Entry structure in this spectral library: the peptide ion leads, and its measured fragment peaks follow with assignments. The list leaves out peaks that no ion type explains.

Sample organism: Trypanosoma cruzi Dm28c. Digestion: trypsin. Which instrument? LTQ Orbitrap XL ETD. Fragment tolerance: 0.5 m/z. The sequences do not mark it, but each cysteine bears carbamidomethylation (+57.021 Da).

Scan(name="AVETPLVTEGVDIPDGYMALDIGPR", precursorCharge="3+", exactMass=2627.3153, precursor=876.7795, mzs=np.array([329.2,442.4,480.3,540.4,557.4,653.1,670.4,692.5,710.5,741.5,811.5,845.3,909.8,940.5,997.6,1036.8,1096.6,1304.6,1324.7]), intensities=np.array([131,195,96,76,205,999,214,143,304,216,125,218,125,109,256,198,130,261,226]), label=["y3","y4","b5-H2O","y5-NH3","y5","y12^2+","y6","b7-H2O","b7","y7","b8","y16^2+","y17^2+","b9","b10","b20^2+","b11","y12","b13"])
Confidence: confident, 99%

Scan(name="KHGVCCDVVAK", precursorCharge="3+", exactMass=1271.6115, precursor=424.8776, mzs=np.array([147.0,218.1,249.1,266.2,317.2,429.2,478.8,528.4,531.3,532.4,563.8,572.7,691.3,692.3,851.3]), intensities=np.array([244,590,197,341,722,247,909,585,999,254,575,211,739,276,202]), label=["y1","y2","b2-NH3","b2 or y5^2+","y3","b7^2+","b8^2+","b9^2+","y5","y5 13C","b10^2+","y10^2+","y6","y6 13C","y7"])
Confidence: confident, 99%

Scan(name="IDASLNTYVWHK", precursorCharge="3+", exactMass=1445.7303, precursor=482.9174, mzs=np.array([229.0,531.0,569.3,574.2,610.0,658.5,667.4]), intensities=np.array([81,68,27,80,999,126,764]), label=["b2","y8^2+","y4","y9^2+","y10^2+","y11-H2O^2+","y11^2+"])
Confidence: confident, 99%

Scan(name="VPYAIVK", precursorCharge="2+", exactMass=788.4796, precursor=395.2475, mzs=np.array([136.1,169.1,197.0,297.2,345.8,360.2,430.3,576.3,577.3,593.4,594.3,690.4,691.4]), intensities=np.array([21,34,29,20,999,23,34,178,52,191,57,247,86]), label=["imm. Y","a2","b2","y5^2+","y6^2+","b3","y4","y5-NH3","y5-NH3 13C","y5","y5 13C","y6","y6 13C"])
Confidence: confident, 99%